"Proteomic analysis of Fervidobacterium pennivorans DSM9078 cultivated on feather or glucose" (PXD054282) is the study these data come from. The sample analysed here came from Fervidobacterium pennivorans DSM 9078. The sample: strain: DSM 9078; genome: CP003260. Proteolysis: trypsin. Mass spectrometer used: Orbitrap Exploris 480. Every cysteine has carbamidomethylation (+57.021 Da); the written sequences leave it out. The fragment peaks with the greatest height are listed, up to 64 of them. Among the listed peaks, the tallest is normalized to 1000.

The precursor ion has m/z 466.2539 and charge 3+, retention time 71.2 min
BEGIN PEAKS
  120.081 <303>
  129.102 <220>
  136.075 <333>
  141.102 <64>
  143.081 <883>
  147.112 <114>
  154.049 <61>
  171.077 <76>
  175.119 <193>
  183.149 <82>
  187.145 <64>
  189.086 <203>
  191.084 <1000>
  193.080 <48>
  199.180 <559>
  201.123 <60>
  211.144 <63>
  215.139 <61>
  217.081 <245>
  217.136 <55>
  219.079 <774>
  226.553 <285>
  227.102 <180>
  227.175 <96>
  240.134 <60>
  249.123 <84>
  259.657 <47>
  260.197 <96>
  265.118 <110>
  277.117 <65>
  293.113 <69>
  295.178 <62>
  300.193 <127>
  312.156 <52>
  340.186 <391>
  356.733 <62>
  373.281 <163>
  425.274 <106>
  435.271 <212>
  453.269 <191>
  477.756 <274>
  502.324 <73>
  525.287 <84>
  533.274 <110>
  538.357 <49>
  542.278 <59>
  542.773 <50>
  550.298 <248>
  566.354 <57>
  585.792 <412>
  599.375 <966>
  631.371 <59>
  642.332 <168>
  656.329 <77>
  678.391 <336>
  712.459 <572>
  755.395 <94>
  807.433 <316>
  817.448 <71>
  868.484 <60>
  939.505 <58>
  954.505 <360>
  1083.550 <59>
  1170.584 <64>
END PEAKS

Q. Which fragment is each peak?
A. 175.12 -> y1 +R | 435.27 -> y3 +FI | 550.30 -> y4 +D | 678.39 -> y5 +K | 807.43 -> y6 +E | 954.51 -> y7 +F | 477.76 -> y7^2 | 1083.55 -> y8 +E | 542.28 -> y8^2 | 1170.58 -> y9 +S | 585.79 -> y9^2 | 642.33 -> y10^2 +L | 227.18 -> b2 +LL | 533.27 -> y4-NH3 | 199.18 -> a2 | 120.08 -> F immonium

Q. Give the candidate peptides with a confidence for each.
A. LLSEFEKDFIR, 99%
Probably mixed in: SMLPELLK (2+, m/z 465.77): 147.11 -> y1 | 219.08 -> b2 | 260.20 -> y2 | 373.28 -> y3 | 502.32 -> y4 | 599.38 -> y5 | 712.46 -> y6